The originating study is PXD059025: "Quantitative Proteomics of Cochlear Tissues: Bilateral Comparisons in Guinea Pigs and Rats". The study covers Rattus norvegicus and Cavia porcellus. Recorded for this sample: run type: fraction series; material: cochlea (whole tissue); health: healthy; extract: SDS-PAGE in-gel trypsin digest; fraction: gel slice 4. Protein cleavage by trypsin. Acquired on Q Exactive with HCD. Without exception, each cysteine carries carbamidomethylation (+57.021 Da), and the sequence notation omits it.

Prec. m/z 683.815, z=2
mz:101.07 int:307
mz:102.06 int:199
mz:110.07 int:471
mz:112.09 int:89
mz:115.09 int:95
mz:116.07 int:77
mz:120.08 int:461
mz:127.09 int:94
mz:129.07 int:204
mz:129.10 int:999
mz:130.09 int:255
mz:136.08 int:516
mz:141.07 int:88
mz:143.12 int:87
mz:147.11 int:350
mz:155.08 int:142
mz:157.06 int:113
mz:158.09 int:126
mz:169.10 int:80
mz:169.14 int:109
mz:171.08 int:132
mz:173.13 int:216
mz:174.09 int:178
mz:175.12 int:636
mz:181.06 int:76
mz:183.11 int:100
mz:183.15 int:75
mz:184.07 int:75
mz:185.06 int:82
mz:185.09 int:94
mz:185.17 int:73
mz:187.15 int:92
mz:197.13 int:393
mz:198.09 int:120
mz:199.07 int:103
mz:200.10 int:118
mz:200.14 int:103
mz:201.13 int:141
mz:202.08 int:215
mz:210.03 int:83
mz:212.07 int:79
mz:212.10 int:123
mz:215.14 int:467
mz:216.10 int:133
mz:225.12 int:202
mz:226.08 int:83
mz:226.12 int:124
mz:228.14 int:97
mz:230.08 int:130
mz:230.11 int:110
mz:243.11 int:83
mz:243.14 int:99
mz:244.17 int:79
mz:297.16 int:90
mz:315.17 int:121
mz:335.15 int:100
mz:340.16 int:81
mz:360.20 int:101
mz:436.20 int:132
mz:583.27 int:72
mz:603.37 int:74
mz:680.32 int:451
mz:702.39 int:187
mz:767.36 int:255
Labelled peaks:
101.07 → imm(Q)
102.06 → a1
112.09 → imm(R-NH3)
120.08 → imm(F)
158.09 → y1-NH3
175.12 → y1
215.14 → a2
225.12 → b2-H2O
243.14 → b2
335.15 → y2
340.16 → b3-H2O
436.20 → y3
583.27 → y4
680.32 → y5
767.36 → y6
Peptide call: ELDNQSPFTCR
Certainty: very high, 99%
Molecular formula: C56H87N17O21S | Explained intensity: 32% | Cleavages seen: 7 of 10 | Measured neutral mass: 1365.615 Da | Stretches of unproven order: E1-L2, D3-Q5